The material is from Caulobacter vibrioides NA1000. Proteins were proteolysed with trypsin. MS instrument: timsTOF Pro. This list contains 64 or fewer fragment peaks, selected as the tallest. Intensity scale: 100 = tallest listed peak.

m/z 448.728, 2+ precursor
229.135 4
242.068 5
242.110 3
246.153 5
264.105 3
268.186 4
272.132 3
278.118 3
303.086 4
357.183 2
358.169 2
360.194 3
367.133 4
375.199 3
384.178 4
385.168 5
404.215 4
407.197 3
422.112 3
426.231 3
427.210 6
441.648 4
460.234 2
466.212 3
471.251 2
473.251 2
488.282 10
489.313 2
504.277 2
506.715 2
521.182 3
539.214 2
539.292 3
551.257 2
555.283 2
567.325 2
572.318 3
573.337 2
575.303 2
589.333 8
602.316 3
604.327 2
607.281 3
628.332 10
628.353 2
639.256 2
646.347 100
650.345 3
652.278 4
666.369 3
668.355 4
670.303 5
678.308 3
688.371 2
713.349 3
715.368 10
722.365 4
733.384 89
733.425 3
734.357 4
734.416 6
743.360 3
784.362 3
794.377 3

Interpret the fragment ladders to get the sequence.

Given a precursor m/z of 448.728 and a charge of 2+, the neutral mass equals 895.441 Da.

y-ion series, C-terminus onward, starting at 19.018 (water plus a proton):
y2 246.153: +227.135 = perhaps A + R, or L/I + N, or Q + V (order unknown)
y3 375.199: +129.046 = E
y4 488.282: +113.083 = L/I
y5 589.333: +101.051 = T
y6 646.347: +57.014 = G
y7 733.384: +87.037 = S
Going from the last y ion to the whole peptide (MH+): 163.06 = Y

Together the steps give YSGTLE<gap 227.135>, with each open stretch written as its mass. Any L could be I.

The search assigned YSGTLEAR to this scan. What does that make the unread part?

AR weighs 227.138, for the gap of 227.135.
Peptide mass: 895.440 Da (calculated).

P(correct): 99%
Fragment ions:
y2: 246.153
y3: 375.199
y4: 488.282
y5: 589.333
y6: 646.347
y7: 733.384
y3-H2O: 357.183
y3-NH3: 358.169
y4-NH3: 471.251
y6-H2O: 628.332
y7-H2O: 715.368